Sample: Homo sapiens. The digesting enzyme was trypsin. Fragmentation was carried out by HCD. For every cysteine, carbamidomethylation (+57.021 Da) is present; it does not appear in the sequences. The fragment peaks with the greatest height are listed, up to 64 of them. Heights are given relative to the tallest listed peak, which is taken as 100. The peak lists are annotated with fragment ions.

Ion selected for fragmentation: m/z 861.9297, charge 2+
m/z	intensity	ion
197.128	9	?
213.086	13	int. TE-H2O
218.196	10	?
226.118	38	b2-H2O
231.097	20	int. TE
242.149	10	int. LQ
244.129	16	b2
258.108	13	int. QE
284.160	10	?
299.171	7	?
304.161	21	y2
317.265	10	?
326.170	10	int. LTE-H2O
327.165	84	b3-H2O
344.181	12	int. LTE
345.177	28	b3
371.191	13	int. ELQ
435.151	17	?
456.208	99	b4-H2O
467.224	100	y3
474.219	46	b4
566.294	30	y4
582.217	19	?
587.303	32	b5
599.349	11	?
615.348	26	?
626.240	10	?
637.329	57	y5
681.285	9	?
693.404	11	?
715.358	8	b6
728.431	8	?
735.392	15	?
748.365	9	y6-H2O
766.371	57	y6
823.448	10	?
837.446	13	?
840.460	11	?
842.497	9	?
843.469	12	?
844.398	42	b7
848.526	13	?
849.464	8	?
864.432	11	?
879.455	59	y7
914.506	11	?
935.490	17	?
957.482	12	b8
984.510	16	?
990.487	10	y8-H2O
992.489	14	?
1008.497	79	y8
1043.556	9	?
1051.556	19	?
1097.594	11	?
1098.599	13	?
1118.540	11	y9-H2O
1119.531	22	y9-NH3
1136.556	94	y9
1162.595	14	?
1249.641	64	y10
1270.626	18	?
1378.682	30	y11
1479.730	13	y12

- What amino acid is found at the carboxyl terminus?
  Arginine (R).

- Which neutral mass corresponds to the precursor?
  (m/z − 1.00728) × 2 = 1721.845 Da.

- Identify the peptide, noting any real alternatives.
  #1 [Carbamyl]-SLTELQELEAVYER [secure]